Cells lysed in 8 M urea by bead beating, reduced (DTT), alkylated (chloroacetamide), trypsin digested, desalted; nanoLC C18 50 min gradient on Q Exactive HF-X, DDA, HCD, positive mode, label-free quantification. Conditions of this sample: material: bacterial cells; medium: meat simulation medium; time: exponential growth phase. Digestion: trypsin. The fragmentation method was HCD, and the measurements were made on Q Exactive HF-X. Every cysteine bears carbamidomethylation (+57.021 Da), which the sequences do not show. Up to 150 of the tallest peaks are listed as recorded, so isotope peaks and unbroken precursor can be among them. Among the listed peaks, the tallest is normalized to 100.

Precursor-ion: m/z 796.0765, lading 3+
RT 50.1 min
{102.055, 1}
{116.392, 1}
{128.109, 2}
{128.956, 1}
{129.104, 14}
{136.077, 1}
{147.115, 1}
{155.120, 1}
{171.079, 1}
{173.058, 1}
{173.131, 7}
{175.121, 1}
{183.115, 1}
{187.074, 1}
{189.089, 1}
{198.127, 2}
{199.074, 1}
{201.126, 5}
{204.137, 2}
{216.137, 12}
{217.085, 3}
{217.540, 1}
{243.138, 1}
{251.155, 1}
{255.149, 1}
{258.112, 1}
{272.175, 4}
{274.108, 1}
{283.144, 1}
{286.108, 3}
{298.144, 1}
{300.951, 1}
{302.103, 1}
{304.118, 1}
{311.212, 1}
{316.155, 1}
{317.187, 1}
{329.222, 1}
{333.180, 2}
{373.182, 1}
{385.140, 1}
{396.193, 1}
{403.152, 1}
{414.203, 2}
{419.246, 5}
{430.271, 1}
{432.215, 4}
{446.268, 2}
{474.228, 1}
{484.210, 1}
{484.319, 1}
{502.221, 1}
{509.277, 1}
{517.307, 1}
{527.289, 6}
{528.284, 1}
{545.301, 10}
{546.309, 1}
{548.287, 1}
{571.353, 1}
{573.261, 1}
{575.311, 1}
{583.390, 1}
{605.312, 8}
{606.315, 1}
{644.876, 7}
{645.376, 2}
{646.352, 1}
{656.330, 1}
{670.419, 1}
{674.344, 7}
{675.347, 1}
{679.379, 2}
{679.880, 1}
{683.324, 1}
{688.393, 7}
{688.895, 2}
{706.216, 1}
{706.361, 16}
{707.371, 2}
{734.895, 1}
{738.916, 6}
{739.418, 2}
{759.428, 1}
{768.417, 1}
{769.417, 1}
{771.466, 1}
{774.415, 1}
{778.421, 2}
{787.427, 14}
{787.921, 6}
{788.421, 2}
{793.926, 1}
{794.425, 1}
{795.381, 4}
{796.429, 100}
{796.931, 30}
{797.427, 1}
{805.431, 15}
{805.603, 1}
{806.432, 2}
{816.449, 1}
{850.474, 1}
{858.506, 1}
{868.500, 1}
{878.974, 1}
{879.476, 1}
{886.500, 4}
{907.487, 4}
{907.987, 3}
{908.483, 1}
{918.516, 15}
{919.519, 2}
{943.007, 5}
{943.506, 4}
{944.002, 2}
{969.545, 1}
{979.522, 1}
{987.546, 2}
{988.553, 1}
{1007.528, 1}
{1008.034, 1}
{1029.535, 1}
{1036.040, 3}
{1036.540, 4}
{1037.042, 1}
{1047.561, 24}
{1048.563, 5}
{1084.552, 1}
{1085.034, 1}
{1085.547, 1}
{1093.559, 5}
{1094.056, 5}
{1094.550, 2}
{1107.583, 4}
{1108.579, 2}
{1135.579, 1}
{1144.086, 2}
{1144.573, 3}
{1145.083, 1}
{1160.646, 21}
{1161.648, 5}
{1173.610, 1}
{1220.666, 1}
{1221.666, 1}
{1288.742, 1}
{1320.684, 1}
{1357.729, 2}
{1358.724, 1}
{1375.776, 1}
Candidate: VTDGEAGGITQHIGAYQLELEGK
How sure: very high
Intensity explained: 21%
Protein's organism: Brochothrix thermosphacta
Precursor neutral mass: 2385.208 Da
Order taken from the database: T10-Q11, G14-A15, Y16-Q17
Peak identities: y1-18 (129.104); y6 (688.393); a2 (173.131); y21^2 (1093.559); y21^2 13C (1094.056); y18^2 (943.007); b2 (201.126); y17^2 (907.487); y18^2 13C (943.506); y10 (1107.583); y20^2 13C (1036.540); y17^2 13C (907.987); y20^2 (1036.040); y2 (204.137); y22^2 (1144.086); y21^2 13C2 (1094.550); y4 (446.268); y10 13C (1108.579); y18^2 13C2 (944.002); y3 (333.180); y12 (1357.729); y11 (1220.666); b3-18 (298.144); y17^2 13C2 (908.483); y19^2 (1007.528); y5 (575.311); b5 (502.221); y20^2 13C2 (1037.042); y16^2 (878.974); y19^2 13C (1008.034); y14^2 13C (794.425); y16^2 13C (879.476); b2-18 (183.115); y14^2 (793.926); y11 13C (1221.666); y15^2 (850.474); y12 13C (1358.724); b5-18 (484.210); y8 (979.522); y21-17^2 (1085.034); b3 (316.155); y1 (147.115); y21-18^2 (1084.552); b6 (573.261); a5 (474.228); immonium Y (136.077)
Further peaks fit a co-eluting peptide: DTSKLELVTGEFPR (2+, m/z 796.43): y1 (175.121); b2 (217.085); y2 (272.175); b3 (304.118); y3 (419.246); b4 (432.215); b5 (545.301); y4 (548.287); y5 (605.312); b6 (674.344); y6 (706.361); b7 (787.427); y7 (805.431); b8 (886.500); y8 (918.516); b9 (987.546); y9 (1047.561); y10 (1160.646); b11 (1173.610); y11 (1288.742); b12 (1320.684); y12 (1375.776)